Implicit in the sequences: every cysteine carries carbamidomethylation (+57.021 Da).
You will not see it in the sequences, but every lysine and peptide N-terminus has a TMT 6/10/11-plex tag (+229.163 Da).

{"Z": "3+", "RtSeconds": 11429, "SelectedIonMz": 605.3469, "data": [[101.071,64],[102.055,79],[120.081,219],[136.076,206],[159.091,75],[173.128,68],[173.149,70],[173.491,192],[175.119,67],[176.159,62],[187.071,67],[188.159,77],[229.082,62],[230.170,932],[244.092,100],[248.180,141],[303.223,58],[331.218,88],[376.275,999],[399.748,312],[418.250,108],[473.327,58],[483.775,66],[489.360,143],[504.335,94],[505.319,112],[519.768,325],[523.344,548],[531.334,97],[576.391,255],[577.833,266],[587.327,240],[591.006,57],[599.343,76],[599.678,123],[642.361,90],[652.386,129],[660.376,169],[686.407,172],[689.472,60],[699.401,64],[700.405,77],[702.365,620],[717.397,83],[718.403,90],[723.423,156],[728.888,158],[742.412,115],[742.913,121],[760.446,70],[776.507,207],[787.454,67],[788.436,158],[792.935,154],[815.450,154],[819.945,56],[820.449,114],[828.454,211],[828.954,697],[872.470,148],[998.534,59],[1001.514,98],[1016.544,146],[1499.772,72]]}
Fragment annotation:
376.275 → y1
489.360 → y2
576.391 → y3
689.472 → y4
776.507 → y5
577.833 → y9^2
642.361 → y10^2
742.412 → y12^2
331.218 → b1
418.250 → b2
531.334 → b3
660.376 → b4
717.397 → b5
788.436 → b6
303.223 → a1
599.343 → precursor-18^3
102.055 → Imm-E
230.170 → tag ion
599.678 → precursor-18^3 iso1
742.913 → y12^2 iso1
Top hit: TSLEGALDSLSLK + a sodium ion in place of a proton (+21.982 Da) (site open), probability 90%
Observed mass: 1813.019 Da

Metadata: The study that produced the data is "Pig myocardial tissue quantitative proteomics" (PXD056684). Material from Sus scrofa domesticus was analysed. Recorded for this sample: strain: Large White; material: myocardial tissue. The proteins underwent trypsin digestion. Fragmentation was carried out by HCD, with Orbitrap Fusion as the instrument.